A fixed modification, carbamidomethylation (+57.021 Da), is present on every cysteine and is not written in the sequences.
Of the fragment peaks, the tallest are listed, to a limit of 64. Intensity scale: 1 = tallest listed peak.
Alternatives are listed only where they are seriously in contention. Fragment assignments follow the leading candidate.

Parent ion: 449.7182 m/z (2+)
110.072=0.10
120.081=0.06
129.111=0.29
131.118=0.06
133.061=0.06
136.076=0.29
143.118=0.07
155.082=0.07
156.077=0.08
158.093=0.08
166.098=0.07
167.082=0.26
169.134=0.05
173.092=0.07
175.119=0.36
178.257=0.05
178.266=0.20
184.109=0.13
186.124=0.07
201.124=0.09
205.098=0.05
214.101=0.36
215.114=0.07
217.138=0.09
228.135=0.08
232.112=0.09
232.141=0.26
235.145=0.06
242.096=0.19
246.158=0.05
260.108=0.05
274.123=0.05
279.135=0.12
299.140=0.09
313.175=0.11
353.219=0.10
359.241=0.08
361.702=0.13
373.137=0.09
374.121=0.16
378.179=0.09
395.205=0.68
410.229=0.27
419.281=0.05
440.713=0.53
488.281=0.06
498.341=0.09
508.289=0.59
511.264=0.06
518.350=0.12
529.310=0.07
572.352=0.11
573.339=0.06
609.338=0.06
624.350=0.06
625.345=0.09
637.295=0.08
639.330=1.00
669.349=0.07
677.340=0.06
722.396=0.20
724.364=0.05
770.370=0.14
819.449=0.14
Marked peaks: Imm-Y = 136.08, y1-NH3 = 158.09, y1 = 175.12, y2-NH3 = 215.11, a2 = 232.11, y2 = 232.14, b2-H2O = 242.10, b2 = 260.11, b3-H2O = 373.14, b3-NH3 = 374.12, y3-NH3 = 378.18, y3 = 395.21, precursor-H2O++ = 440.71, y4 = 508.29, y5 = 639.33, y6 = 770.37
Match: QMMLYGR
Chance of being right: 0.99
Chemical formula: C38H63N11O10S2
Theoretical neutral mass: 897.4201 Da
Precursor mass error: +2.0 ppm
Backbone bonds with an ion: 6 of 6
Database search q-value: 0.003
Protein match: Probable processing protease protein (RHE_CH00978, Q2KBJ7)
Protein positions: 361-367
Order not fixed by the main ion series: none

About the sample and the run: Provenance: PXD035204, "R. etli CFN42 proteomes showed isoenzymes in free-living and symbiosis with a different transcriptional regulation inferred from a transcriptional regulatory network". The material is from Rhizobium etli CFN 42. Recorded for this sample: strain: CFN42; material: free-living cells; setting: free-living culture; time: 6 h growth; medium: minimal medium with ammonium chloride and succinate. Peptides were generated by digestion with trypsin. Fragmentation by HCD; spectra measured on LTQ.